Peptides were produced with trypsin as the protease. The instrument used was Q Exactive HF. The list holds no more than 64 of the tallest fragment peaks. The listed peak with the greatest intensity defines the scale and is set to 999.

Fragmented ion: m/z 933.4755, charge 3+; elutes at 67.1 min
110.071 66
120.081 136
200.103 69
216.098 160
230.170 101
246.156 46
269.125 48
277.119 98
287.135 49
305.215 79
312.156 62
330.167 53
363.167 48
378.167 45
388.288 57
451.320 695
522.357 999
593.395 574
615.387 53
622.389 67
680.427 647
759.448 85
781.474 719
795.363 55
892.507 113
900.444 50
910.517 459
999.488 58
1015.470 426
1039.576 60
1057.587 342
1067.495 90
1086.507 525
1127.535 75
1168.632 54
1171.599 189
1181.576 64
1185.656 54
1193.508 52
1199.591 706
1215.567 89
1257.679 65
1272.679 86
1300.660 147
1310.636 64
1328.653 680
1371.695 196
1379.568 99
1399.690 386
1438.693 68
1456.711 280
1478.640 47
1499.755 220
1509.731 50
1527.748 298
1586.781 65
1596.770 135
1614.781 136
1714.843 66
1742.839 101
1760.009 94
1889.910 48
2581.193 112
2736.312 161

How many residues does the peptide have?
It contains 24 residues.

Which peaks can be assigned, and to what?
y1: 451.320
y2: 522.357
y3: 593.395
y4: 680.427
y5: 781.474
y6: 910.517
y7: 1057.587
y9: 1272.679
b3: 330.167
b8: 900.444
b9: 1015.470
b10: 1086.507
b11: 1199.591
y6-H2O: 892.507
y7-H2O: 1039.576
b3-H2O: 312.156
b11-H2O: 1181.576
b14-NH3: 1438.693
b15-NH3: 1509.731
a11: 1171.599
int(QA): 200.103
int(SQ): 216.098
int(ASQ-H2O): 269.125
int(FE): 277.119
int(ASQ): 287.135
int(SQF): 363.167
int(FET): 378.167
imm. F: 120.081
cleaved tag: 305.215

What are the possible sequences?
LSELDDRADALQAGASQFETSAAK(+304.21) 0.99

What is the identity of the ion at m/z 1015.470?
At m/z 1015.470: b9, corresponding to the first 9 residues (LSELDDRAD), charge 1+.

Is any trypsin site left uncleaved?
Total missed: 1 (after R7).

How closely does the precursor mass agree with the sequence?
Calculated m/z: 933.4758; error: -0.3 ppm.

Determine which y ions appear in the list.
y1, y2, y3, y4, y5, y6, y7 and y9.